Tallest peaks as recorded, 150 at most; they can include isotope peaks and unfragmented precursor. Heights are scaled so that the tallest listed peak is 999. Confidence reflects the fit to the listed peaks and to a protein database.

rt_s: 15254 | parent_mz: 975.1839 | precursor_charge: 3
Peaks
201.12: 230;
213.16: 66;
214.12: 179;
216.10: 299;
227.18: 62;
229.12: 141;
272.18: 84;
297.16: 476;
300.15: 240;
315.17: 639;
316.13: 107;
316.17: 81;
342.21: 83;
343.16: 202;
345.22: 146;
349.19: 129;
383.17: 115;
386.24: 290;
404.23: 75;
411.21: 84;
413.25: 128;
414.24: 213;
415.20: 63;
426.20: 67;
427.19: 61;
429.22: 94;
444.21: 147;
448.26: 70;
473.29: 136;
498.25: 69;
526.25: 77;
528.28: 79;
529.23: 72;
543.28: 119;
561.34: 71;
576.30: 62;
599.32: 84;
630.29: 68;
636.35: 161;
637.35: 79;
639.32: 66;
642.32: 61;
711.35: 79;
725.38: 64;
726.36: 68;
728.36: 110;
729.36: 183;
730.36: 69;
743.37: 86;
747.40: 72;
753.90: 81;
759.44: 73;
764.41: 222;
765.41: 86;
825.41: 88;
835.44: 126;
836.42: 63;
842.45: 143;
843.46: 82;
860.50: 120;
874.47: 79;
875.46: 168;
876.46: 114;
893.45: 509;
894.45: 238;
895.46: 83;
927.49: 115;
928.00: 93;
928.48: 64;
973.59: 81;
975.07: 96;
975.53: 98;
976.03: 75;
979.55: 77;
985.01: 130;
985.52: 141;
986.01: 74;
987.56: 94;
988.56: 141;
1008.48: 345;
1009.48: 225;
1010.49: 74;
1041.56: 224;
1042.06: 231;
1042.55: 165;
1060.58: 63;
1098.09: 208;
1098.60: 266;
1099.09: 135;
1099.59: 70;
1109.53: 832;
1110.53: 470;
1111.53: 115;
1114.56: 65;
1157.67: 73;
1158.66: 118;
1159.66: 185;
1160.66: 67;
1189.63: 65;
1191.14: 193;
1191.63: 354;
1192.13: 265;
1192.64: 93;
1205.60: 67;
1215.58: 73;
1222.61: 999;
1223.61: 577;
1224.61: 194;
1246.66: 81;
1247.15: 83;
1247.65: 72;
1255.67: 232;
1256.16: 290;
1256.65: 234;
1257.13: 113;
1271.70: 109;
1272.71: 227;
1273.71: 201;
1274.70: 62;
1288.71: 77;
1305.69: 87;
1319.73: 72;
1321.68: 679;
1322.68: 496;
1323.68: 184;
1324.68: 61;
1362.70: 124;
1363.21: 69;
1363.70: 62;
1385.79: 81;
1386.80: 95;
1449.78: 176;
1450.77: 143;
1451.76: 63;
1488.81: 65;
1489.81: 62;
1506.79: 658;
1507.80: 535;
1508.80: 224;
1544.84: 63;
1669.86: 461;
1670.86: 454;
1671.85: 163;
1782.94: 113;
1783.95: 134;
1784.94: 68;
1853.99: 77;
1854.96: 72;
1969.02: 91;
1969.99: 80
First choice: VTNVEWLLDALYGKVLTDEQYQAVR
Match confidence: 99%
Formula: C133H207N33O41
Mass error: +5.9 ppm
Taxon: Homo sapiens
Order taken from the database: V1-T2, A23-R25
Fragment ions:
b2+	201.12
VL internal	213.16
NV internal	214.12
TN internal	216.10
LL internal	227.18
VE internal	229.12
b3-H2O+	297.16
LDA internal	300.15
b3+	315.17
EW internal	316.13
b3+ iso1	316.17
LLD internal	342.21
NVE internal	343.16
y3+	345.22
YGK internal	349.19
a4+	386.24
b4+	414.24
VEW internal	415.20
EWL internal	429.22
TNVE internal	444.21
YGKV internal	448.26
y4+	473.29
b5-NH3+	526.25
VEWL internal	528.28
b5+	543.28
y5+	636.35
y5+ iso1	637.35
b6-H2O+	711.35
b6+	729.36
b6+ iso1	730.36
y13++	753.90
y6+	764.41
y6+ iso1	765.41
b7-NH3+	825.41
y14++	835.44
b7+	842.45
b7+ iso1	843.46
y7+	893.45
y7+ iso1	894.45
y7+ iso2	895.46
y16++	927.49
y16++ iso1	928.00
y17++	985.01
y17++ iso1	985.52
y17++ iso2	986.01
y8+	1008.48
y8+ iso1	1009.48
y8+ iso2	1010.49
y18++	1041.56
y18++ iso1	1042.06
y19++	1098.09
y19++ iso1	1098.60
y19++ iso2	1099.09
y19++ iso3	1099.59
y9+	1109.53
y9+ iso1	1110.53
y9+ iso2	1111.53
y20++	1191.14
y20++ iso1	1191.63
y20++ iso2	1192.13
y20++ iso3	1192.64
y10-NH3+	1205.60
y10+	1222.61
y10+ iso1	1223.61
y10+ iso2	1224.61
y21-H2O++	1246.66
y21-NH3++	1247.15
y21-NH3++ iso1	1247.65
y21++	1255.67
y11+	1321.68
y11+ iso1	1322.68
y11+ iso2	1323.68
y11+ iso3	1324.68
y12+	1449.78
y13-H2O+	1488.81
y13-H2O+ iso1	1489.81
y13+	1506.79
y13+ iso1	1507.80
y13+ iso2	1508.80
y14+	1669.86
y14+ iso1	1670.86
y14+ iso2	1671.85
y15+	1782.94
y15+ iso1	1783.95
y15+ iso2	1784.94
y16+	1853.99
y17+	1969.02

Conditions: Source organism: Homo sapiens. Biopsies homogenized in sodium deoxycholate buffer, FASP trypsin digestion, ethyl acetate phase inversion cleanup; nanoLC C18 50 cm column, 225 min gradient, Q Exactive Plus positive mode DDA top12, technical triplicates. Recorded for this sample: material: colon mucosa biopsy (sigmoid); clinical group: ulcerative colitis (non-inflamed tissue); method: nanoLC C18, Q Exactive Plus, positive DDA, label-free. Digestion enzyme: trypsin. The experiment used HCD for fragmentation.